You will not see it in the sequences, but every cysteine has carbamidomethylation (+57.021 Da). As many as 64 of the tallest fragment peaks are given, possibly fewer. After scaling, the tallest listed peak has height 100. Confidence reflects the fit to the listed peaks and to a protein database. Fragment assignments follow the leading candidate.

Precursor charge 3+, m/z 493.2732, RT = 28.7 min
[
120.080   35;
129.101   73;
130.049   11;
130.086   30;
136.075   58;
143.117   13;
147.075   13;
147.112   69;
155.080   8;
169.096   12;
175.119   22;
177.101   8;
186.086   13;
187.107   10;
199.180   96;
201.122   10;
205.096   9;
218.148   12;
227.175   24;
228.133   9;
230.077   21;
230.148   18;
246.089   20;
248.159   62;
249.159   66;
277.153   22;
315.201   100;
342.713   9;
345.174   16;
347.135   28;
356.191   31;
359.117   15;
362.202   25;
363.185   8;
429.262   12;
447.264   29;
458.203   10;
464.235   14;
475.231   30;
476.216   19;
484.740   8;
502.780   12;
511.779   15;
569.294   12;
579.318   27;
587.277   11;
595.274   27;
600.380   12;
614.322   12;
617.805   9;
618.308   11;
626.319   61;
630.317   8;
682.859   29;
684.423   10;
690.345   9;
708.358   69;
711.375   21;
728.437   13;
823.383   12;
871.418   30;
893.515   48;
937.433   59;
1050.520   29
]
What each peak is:
147.112 y1
218.148 y2
315.201 y3
893.515 y8
447.264 y8^2
511.779 y9^2
569.294 y10^2
626.319 y11^2
682.859 y12^2
227.175 b2
129.101 y1-H2O
130.086 y1-NH3
201.122 y2-NH3
502.780 y9-H2O^2
617.805 y11-NH3^2
199.180 a2
359.117 int(NDE)
579.318 int(PPRLD)
618.308 y11-NH3^2 13C
Peptide: ILNDEPPRLDPAK 0.99
Molecular formula: C65H108N18O21; Precursor mass error: +2.8 ppm; Intensity explained: 41%; Bonds covered: 8 of 12; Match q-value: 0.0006; Protein: Dual specificity mitogen-activated protein kinase kinase mek-1 (mek-1, Q21307); Protein's organism: Caenorhabditis elegans; Neutral mass: 1476.798 Da; Order not fixed by the main ion series: P6-D10

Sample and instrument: Sampled organism(s): Caenorhabditis elegans. Sample conditions: material: embryos; treatment: heat stress (26 °C); extract: GFP-Trap immunoprecipitation. Protease for the digest: trypsin. Spectra were recorded on Orbitrap Exploris 480 using HCD fragmentation.